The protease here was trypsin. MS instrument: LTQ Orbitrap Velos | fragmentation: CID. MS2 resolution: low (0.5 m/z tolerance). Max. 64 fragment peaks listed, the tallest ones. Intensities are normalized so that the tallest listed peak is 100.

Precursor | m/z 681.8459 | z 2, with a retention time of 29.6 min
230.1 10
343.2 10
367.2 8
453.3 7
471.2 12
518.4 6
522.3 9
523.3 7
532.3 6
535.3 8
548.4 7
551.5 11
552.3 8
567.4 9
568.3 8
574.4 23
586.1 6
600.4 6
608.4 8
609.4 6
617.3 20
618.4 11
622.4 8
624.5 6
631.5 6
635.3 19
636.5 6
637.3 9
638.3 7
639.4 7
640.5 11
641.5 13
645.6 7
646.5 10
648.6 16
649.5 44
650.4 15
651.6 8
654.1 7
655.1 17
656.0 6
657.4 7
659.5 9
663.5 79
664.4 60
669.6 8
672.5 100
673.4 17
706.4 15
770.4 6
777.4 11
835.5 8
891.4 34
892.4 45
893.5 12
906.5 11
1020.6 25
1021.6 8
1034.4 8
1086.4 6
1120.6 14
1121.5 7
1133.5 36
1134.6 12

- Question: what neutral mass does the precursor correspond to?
  1361.677 Da, which is the difference m/z − 1.00728 multiplied by 2.

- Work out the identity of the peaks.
  b2+ 230.1
b3+ 343.2
b4-H2O+ 453.3
b4+ 471.2
y6+ 548.4
y12++ 567.4
b5+ 586.1
y7-H2O+ 617.3
y13-H2O++ 622.4
y13++ 631.5
y7+ 635.3
b6+ 657.4
p-H2O++ 672.5
y8+ 706.4
y9+ 777.4
y10+ 892.4
y10+ iso1 893.5
y11+ 1020.6
y11+ iso1 1021.6
y12+ 1133.5
y12+ iso1 1134.6

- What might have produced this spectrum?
  TQLQDAASTASAAK
Confidence: confident, 99%

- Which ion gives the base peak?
  The peak at m/z 672.5 is the ion p-H2O++, which here means the whole peptide after loss of water.

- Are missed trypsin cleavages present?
  It has none.